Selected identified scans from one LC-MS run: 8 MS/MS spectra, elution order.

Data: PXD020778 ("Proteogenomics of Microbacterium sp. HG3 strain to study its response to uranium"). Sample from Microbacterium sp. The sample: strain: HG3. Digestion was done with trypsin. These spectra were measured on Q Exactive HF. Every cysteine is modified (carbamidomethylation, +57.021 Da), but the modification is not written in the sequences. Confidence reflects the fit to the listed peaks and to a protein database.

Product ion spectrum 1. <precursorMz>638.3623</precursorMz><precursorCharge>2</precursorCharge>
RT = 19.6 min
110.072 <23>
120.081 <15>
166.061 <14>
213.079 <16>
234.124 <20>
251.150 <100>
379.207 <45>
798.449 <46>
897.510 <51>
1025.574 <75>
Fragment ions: 798.449 y8, 897.510 y9, 1025.574 y10, 251.150 b2, 379.207 b3, 110.072 immonium H
Candidate: LHQVSGVVPSPR
Assignment confidence: 90%
Alternative assignments: n/a
Chemical formula: C56H94N18O16 | Precursor mass error: +0.4 ppm | Bonds covered: 3 of 11

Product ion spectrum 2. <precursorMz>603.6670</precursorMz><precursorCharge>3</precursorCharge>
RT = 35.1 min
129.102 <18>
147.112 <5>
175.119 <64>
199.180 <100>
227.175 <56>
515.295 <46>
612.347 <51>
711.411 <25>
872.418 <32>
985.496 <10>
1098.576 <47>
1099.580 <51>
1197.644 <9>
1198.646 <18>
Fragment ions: 175.119 y1, 515.295 y4, 612.347 y5, 711.411 y6, 227.175 b2, 1098.576 b10, 1197.644 b11, 199.180 a2, 1099.580 b10 13C
Candidate: ILIGDRDVTDVPPKDR
Assignment confidence: 90%
Alternative assignments: n/a
Chemical formula: C78H133N23O26 | Precursor mass error: -0.0 ppm | Bonds covered: 5 of 15

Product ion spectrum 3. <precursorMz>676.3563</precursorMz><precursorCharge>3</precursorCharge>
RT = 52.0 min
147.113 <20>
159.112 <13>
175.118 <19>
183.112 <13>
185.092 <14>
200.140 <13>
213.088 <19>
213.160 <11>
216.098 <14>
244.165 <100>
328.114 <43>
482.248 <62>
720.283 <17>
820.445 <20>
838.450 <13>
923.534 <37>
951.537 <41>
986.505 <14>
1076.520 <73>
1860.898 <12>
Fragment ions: 147.113 y1, 244.165 y2, 1076.520 y10, 482.248 b4, 838.450 b8, 951.537 b9, 820.445 b8-18, 185.092 internal PD-28, 213.088 internal PD, 328.114 internal PDD
Candidate: RSTHVGLSLPDDSAYALPK
Assignment confidence: 90%
Alternative assignments: n/a
Chemical formula: C89H143N25O29 | Precursor mass error: -0.6 ppm | Bonds covered: 5 of 18

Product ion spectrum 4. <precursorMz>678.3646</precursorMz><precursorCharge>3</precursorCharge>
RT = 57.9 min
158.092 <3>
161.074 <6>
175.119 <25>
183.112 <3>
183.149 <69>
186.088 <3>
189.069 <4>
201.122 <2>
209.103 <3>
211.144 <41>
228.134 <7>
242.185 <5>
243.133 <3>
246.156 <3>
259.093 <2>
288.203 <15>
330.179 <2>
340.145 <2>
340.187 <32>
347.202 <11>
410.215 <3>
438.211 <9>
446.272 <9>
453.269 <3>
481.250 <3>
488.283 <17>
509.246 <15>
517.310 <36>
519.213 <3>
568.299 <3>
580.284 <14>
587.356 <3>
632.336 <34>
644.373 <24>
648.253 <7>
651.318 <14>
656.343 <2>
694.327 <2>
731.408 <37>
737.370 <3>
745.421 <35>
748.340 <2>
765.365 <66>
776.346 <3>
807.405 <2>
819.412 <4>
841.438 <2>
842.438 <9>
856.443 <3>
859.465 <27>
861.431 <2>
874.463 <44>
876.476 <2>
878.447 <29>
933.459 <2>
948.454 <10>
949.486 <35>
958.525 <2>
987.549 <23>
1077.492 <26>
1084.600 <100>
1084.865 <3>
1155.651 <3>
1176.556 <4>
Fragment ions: 175.119 y1, 246.156 y2, 347.202 y3, 446.272 y4, 517.310 y5, 632.336 y6, 745.421 y7, 874.463 y8, 987.549 y9, 1084.600 y10, 438.211 b4, 509.246 b5, 580.284 b6, 651.318 b7, 765.365 b8, 878.447 b9, 949.486 b10, 158.092 y1-17, 330.179 y3-17, 748.340 b8-17, 410.215 a4, 481.250 a5, 737.370 a8, 183.112 internal VT-18, 183.149 internal PL-28, 186.088 internal AN, 201.122 internal VT, 209.103 internal HA, 211.144 internal PL, 228.134 internal NL, 243.133 internal LE, 340.187 internal PLE, 453.269 internal PLEI, 568.299 internal PLEID
Candidate: ATQHAAANLAPLEIDAVTAR
Assignment confidence: 99%
Alternative assignments: n/a
Chemical formula: C87H145N27O29 | Precursor mass error: +0.9 ppm | Bonds covered: 16 of 19
Probable co-eluting peptide: GMLKPEYEEVQSGVAEIR (3+, m/z 679.01): 189.069 b2, 288.203 y2, 488.283 y4, 644.373 y6, 656.343 b6, 731.408 y7, 819.412 b7, 859.465 y8, 948.454 b8, 1077.492 b9, 1176.556 b10

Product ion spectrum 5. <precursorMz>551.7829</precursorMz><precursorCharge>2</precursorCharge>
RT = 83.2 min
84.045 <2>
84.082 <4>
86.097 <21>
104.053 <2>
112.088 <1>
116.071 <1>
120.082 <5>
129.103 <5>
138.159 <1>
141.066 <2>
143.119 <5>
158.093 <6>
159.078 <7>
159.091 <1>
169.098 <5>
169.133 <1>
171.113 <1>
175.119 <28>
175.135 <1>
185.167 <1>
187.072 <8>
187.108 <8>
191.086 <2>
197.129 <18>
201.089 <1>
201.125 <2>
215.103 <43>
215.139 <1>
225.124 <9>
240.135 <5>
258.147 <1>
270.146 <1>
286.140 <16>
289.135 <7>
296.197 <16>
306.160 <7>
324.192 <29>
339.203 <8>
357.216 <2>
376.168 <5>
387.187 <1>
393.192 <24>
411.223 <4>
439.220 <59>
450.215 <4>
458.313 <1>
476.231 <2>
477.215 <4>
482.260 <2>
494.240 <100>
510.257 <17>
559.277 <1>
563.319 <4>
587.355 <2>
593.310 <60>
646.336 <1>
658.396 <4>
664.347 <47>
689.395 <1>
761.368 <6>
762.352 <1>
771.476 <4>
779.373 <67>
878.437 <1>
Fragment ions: 175.119 y1, 306.160 y2, 393.192 y3, 494.240 y4, 593.310 y5, 664.347 y6, 779.373 y7, 878.437 y8, 225.124 b2, 324.192 b3, 439.220 b4, 510.257 b5, 158.093 y1-17, 289.135 y2-17, 376.168 y3-17, 476.231 y4-18, 477.215 y4-17, 646.336 y6-18, 761.368 y7-18, 762.352 y7-17, 84.045 a1, 197.129 a2, 296.197 a3, 411.223 a4, 482.260 a5, 143.119 internal AV-28, 159.078 internal DA-28, 171.113 internal AV, 187.072 internal DA, 187.108 internal VD-28, 201.125 internal VT, 215.103 internal VD, 286.140 internal VDA, 387.187 internal DAVT, 86.097 immonium L/I, 104.053 immonium M, 112.088 immonium R-17
Candidate: (-17.03)-QLVDAVTSMR
Assignment confidence: 99%
Alternative assignments: n/a
Chemical formula: C46H79N13O16S | Precursor mass error: +2.2 ppm | Bonds covered: 8 of 9

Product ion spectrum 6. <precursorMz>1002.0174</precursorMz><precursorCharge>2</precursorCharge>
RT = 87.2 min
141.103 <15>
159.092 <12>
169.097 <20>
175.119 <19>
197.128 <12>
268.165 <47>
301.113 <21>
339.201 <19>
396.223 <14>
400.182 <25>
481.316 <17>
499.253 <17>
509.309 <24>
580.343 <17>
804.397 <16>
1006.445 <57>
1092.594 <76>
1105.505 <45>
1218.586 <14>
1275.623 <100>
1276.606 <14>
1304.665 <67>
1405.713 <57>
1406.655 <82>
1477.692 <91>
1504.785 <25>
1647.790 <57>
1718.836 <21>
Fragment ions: 175.119 y1, 1092.594 y10, 1304.665 y12, 1405.713 y13, 1504.785 y14, 301.113 b3, 400.182 b4, 499.253 b5
Candidate: GDQVVVTPDPSFVGTMVVR
Assignment confidence: 90%
Alternative assignments: n/a
Chemical formula: C88H143N23O28S | Precursor mass error: +0.4 ppm | Bonds covered: 7 of 18

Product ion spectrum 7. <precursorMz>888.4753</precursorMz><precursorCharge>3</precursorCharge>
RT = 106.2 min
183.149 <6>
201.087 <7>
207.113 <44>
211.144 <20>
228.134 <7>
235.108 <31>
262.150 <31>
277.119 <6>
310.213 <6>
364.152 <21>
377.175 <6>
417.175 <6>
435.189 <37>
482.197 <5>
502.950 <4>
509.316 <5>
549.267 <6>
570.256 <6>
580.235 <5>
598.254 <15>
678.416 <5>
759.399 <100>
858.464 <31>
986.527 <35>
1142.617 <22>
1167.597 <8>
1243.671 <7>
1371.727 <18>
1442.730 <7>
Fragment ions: 262.150 y2, 377.175 y3, 549.267 y5, 759.399 y7, 858.464 y8, 986.527 y9, 235.108 b2, 364.152 b3, 435.189 b4, 598.254 b5, 417.175 b4-18, 580.235 b5-18, 207.113 a2, 570.256 a5, 183.149 internal PL-28, 201.087 internal EA, 211.144 internal PL, 228.134 internal VQ, 277.119 internal FE, 310.213 internal VPL
Candidate: SFEAYPSLVAVAGAKSVQVPLTADSR
Assignment confidence: 90%
Alternative assignments: n/a
Chemical formula: C119H191N31O38 | Precursor mass error: +2.8 ppm | Bonds covered: 10 of 25

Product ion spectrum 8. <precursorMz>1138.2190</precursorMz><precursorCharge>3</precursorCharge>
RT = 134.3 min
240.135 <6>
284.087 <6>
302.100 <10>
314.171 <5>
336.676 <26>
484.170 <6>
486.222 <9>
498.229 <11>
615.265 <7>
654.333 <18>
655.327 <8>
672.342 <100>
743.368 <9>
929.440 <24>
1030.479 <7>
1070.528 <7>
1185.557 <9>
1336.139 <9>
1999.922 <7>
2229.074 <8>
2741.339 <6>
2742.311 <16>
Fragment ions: 672.342 y5, 336.676 y5(2+), 1070.528 y9, 1185.557 y10, 314.171 b3, 486.222 b5, 615.265 b6, 743.368 b7, 929.440 b8, 1030.479 b9, 2741.339 b25, 654.333 y5-18, 655.327 y5-17, 284.087 internal EGD-18, 302.100 internal EGD
Candidate: ALEGDEKWTQAILDLMQAVDDSVPDPERDR
Assignment confidence: 90%
Alternative assignments: n/a
Chemical formula: C145H230N40O53S | Precursor mass error: +2.9 ppm | Bonds covered: 9 of 29